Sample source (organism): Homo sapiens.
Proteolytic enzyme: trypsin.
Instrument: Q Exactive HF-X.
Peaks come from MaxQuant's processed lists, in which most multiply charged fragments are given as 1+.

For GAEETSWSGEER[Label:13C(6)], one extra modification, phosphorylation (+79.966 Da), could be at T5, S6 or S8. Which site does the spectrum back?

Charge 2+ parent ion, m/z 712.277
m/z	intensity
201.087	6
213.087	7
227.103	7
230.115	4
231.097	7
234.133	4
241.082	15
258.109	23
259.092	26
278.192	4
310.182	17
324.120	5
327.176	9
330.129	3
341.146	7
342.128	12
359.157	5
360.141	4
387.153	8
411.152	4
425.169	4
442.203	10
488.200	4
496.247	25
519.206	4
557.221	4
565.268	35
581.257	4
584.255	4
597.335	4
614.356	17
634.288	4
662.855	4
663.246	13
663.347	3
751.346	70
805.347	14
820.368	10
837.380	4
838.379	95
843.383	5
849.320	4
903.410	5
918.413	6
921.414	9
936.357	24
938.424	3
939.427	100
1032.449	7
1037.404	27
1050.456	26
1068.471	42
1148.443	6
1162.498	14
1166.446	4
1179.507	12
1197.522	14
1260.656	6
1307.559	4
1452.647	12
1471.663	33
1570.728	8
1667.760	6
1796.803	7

The modification lies on S8, hence GAEETSWS[Phospho]GEER[Label:13C(6)]. The assignment to S8 agrees with y6²⁺ at 425.169, y5 at 663.246 and y6 at 849.320, while the assignment to S6 does not. Ion(s) y5 at 663.246, y6 at 849.320 and y7 at 936.357: match for S8, no match for T5.

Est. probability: 0.99
Peak annotations: {"201.087": "int AE", "213.087": "int ET-H2O", "230.115": "a3", "231.097": "int ET", "241.082": "int EE-H2O", "258.109": "b3", "259.092": "int EE", "310.182": "y2", "330.129": "int AEE", "342.128": "int EET-H2O", "359.157": "a4", "360.141": "int EET", "387.153": "b4", "425.169": "y6²⁺", "488.200": "b5", "496.247": "y4", "519.206": "y8²⁺", "557.221": "b6-H2O", "565.268": "y5-H3PO4", "663.246": "y5", "751.346": "y6-H3PO4", "838.379": "y7-H3PO4", "849.320": "y6", "936.357": "y7", "939.427": "y8-H3PO4", "1037.404": "y8", "1068.471": "y9-H3PO4", "1148.443": "y9-H2O", "1166.446": "y9", "1197.522": "y10-H3PO4"}